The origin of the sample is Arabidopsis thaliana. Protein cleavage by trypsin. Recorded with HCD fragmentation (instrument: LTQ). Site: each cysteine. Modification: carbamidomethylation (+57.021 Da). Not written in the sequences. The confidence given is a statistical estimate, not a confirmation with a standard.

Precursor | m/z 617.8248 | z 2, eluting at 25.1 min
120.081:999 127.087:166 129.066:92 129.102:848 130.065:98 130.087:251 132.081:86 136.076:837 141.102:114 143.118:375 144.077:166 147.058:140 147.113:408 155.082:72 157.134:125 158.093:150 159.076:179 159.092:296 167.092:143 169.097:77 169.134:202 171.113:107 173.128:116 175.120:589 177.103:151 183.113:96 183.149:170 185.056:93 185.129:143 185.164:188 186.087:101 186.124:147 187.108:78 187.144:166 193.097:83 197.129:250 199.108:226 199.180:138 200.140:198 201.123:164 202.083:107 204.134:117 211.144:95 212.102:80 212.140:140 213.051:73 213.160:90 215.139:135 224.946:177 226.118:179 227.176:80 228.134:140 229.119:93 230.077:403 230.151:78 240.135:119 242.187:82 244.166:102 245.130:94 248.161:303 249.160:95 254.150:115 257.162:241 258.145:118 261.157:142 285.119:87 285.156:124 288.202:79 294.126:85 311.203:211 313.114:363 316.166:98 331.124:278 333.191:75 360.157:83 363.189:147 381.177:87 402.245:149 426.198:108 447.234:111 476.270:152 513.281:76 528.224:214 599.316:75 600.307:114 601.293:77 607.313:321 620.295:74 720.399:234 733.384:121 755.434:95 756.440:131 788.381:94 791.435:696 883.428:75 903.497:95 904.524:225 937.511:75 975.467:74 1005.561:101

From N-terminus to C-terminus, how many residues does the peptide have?
11 residues in total.

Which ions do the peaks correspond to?
147.113 -> y1; 248.161 -> y2; 363.189 -> y3; 476.270 -> y4; 607.313 -> y5; 720.399 -> y6; 791.435 -> y7; 904.524 -> y8; 1005.561 -> y9; 230.077 -> b2; 331.124 -> b3; 129.102 -> y1-H2O; 130.087 -> y1-NH3; 230.151 -> y2-H2O; 213.051 -> b2-NH3; 313.114 -> b3-H2O; 426.198 -> b4-H2O; 202.083 -> a2; 360.157 -> int(MLD)

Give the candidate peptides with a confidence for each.
DNTIAIMLDTK
Estimated confidence: 90%